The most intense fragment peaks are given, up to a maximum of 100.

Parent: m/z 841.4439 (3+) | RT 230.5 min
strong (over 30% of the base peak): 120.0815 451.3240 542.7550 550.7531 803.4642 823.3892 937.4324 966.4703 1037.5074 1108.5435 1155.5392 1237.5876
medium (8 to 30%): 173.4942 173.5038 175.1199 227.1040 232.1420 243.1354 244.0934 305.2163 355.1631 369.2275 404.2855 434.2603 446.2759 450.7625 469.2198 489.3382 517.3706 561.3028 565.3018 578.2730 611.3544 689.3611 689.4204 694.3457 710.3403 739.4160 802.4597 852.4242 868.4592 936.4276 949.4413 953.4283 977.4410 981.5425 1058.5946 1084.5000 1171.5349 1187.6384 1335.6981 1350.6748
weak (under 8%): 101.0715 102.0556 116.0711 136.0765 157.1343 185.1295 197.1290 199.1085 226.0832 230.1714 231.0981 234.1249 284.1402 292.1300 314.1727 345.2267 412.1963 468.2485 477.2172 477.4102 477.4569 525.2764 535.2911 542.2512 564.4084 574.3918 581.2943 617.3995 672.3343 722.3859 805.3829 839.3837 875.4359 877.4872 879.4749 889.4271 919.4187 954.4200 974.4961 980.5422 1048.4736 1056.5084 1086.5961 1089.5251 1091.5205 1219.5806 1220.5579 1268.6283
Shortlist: {"(tmtpro)-VIGDNPWTPEQLEQC(cam)K(tmtpro)": "99%"}
Modified residues: a TMTpro tag on the N-terminus, carbamidomethylation on C15 and a TMTpro tag on K16; Formula: C99[13C]14H178N24[15N]4O34S; Matched intensity: 21%; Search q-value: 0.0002; Protein match: Proteasome adapter and scaffold protein ECM29 (Ecpas, Q6PDI5); Location: 224-239; Species: Mus musculus; Measured neutral mass: 2521.310 Da; Stretches of unproven order: P6-W7, P9-Q11
Peak identities: y1 (451.32); y2 (611.35); y3 (739.42); y4 (868.46); y5 (981.54); y8 (1335.70); b1 (404.29); b2 (517.37); b3 (574.39); b4 (689.42); b5 (803.46); b7 (1086.60); b8 (1187.64); y3-NH3 (722.39); y13-NH3^2 (966.47); Imm-Q (101.07); Imm-E (102.06); intact tag (305.22)

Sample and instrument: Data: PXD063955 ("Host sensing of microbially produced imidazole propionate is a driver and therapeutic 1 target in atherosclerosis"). Biological source: Mus musculus. For digestion, trypsin was used. Fragmentation was carried out by HCD, with Orbitrap Fusion as the instrument.